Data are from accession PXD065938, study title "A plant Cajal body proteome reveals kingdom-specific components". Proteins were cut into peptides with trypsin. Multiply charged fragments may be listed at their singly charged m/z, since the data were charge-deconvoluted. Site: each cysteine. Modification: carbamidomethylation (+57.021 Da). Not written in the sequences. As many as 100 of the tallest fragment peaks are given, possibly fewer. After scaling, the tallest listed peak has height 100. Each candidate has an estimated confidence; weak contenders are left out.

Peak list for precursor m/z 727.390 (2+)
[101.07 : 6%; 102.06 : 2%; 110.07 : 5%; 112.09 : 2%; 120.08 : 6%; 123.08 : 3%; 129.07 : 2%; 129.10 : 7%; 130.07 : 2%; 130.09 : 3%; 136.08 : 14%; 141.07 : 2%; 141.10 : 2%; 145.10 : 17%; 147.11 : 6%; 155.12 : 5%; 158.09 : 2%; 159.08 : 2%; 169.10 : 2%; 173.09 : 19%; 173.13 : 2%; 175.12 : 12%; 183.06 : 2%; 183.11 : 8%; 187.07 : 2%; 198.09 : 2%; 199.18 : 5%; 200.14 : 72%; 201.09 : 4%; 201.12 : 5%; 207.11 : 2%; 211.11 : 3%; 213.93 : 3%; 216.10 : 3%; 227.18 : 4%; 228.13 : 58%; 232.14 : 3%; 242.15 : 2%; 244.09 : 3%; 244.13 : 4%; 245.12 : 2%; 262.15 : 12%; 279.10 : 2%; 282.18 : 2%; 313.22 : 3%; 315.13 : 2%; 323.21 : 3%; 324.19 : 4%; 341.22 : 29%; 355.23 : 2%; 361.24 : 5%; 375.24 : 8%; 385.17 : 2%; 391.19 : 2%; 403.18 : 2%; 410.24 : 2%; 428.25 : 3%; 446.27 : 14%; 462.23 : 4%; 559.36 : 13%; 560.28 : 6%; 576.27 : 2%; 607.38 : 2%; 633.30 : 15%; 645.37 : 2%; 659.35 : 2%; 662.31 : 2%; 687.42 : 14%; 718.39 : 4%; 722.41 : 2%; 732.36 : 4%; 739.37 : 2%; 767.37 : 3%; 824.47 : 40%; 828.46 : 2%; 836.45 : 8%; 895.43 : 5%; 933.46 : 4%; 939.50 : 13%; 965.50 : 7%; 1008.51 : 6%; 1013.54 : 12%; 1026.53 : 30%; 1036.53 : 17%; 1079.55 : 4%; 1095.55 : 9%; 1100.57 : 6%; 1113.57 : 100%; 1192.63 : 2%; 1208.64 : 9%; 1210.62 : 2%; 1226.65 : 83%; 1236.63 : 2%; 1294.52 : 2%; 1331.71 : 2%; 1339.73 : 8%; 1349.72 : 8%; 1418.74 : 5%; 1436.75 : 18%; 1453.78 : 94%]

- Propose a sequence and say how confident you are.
  NLLSSDHQLALSR (prob. 99%)

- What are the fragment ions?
  Imm-Q 101.07 | Imm-H 110.07 | Imm-R-17 112.09 | y1-17 158.09 | LS-28 internal 173.13 | y1 175.12 | LS-18 internal 183.11 | LL-28 internal 199.18 | a2 200.14 | LS internal 201.12 | b2-17 211.11 | LL internal 227.18 | b2 228.13 | QL internal 242.15 | y2-17 245.12 | y2 262.15 | a3 313.22 | b3-18 323.21 | b3-17 324.19 | b3 341.22 | y3 375.24 | LSSD internal 403.18 | b4-18 410.24 | b4 428.25 | y4 446.27 | y5 559.36 | y6 687.42 | parent-18^2 718.39 | a7 739.37 | b7 767.37 | y7 824.47 | b8 895.43 | y8 939.50 | b9 1008.51 | y9 1026.53 | b10 1079.55 | y10-18 1095.55 | y10 1113.57 | b11 1192.63 | y11-18 1208.64 | y11 1226.65 | y12 1339.73 | parent 1453.78